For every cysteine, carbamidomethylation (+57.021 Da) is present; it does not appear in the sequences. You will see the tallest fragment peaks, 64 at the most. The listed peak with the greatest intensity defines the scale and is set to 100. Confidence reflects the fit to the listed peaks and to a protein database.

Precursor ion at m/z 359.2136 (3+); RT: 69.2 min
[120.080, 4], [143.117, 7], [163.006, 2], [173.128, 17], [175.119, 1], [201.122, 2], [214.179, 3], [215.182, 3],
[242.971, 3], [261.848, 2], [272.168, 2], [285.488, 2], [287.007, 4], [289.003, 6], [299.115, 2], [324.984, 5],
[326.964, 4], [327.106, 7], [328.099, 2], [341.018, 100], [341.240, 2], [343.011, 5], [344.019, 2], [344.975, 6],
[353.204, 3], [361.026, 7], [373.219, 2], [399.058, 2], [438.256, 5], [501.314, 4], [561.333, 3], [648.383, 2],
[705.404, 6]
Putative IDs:
1) SIGLGFKTPR, 0.99
Formula: C49H82N14O13; Precursor error: +0.4 ppm; Matched intensity: 21%; Cleavages seen: 7 of 9; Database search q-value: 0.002; Order not shown by the fragments: S1-I2, G3-L4
Explained peaks:
mz,ion
120.080,imm. F
173.128,a2
175.119,y1
201.122,b2
272.168,y2
353.204,y6++
373.219,y3
438.256,y8++
501.314,y4
648.383,y5
705.404,y6

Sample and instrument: Conditions of this sample: organism: Nicotiana benthamiana. The protease here was trypsin. Acquired on Orbitrap Exploris 480 with HCD.